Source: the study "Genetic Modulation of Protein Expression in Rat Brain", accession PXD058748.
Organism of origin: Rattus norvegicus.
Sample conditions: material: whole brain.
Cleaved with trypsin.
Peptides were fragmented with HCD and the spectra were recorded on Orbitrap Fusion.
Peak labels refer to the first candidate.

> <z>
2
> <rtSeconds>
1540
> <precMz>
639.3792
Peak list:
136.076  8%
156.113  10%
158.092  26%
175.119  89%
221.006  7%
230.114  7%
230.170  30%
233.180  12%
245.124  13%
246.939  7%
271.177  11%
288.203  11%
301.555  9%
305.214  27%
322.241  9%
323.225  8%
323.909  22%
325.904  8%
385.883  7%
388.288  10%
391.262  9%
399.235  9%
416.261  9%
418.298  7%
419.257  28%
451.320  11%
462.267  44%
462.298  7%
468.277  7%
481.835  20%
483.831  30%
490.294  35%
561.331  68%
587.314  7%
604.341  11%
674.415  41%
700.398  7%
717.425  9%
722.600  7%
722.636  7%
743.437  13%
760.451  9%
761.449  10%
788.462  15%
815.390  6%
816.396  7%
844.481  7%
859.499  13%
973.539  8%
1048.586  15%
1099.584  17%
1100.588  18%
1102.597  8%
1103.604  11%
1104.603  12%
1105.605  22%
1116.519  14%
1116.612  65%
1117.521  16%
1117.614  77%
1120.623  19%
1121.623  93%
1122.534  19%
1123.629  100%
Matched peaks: [(175.12, "y1"), (288.20, "y2"), (416.26, "y3"), (604.34, "y5"), (717.43, "y6"), (788.46, "y7"), (859.50, "y8"), (419.26, "b1"), (490.29, "b2"), (561.33, "b3"), (674.42, "b4"), (761.45, "b5"), (158.09, "y1-NH3"), (271.18, "y2-NH3"), (399.24, "y3-NH3"), (587.31, "y5-NH3"), (700.40, "y6-NH3"), (743.44, "b5-H2O"), (844.48, "b6-H2O"), (391.26, "a1"), (462.30, "a2"), (305.21, "tag ion")]
Proposed peptides:
* [TMTpro]-NAALSTQLR | 0.99
Elemental formula: C48[13C]7H97N15[15N]2O17
Calculated mass: 1276.7424 Da
Precursor error: +1.1 ppm
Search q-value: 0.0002
Protein: Glutamine--tRNA ligase (Qars1, Q66H61)
Protein positions: 26-34
Taxon: Rattus norvegicus
Neutral mass: 1276.744 Da
Residues whose order the peaks leave open: none